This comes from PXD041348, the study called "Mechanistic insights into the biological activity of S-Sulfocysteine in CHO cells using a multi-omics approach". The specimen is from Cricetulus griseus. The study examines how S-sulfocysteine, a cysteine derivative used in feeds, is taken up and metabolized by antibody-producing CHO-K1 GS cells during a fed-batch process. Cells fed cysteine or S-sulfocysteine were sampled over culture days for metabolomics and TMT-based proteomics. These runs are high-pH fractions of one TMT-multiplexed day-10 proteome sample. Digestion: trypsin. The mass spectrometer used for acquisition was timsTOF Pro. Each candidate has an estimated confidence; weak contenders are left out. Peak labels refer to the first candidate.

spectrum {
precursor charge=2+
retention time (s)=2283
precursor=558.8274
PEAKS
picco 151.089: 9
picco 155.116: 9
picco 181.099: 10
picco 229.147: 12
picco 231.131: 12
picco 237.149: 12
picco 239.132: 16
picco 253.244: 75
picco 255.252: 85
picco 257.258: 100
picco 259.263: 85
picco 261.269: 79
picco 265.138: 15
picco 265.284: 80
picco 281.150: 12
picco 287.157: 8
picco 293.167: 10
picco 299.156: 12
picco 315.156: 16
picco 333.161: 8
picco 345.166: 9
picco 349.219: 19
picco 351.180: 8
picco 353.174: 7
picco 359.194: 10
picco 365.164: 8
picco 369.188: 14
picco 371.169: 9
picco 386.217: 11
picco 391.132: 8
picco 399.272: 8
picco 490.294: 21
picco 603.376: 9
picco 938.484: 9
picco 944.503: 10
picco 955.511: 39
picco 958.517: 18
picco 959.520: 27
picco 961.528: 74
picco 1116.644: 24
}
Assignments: 386.217: y3 +PNR | 490.294: b2 +(tmtpro)-AN | 603.376: b3 +I | 369.188: y3-NH3 | 1116.644: parent
Call: (tmtpro)-ANIQPNR
P(correct): 90%
Modifications: a TMTpro tag on the N-terminus
Molecular formula: C41[13C]7H82N14[15N]2O14
Calculated mass: 1115.6372 Da
Matched intensity: 8%
Backbone bonds with an ion: 3 of 6
Taxon: Cricetulus griseus
Precursor neutral mass: 1115.640 Da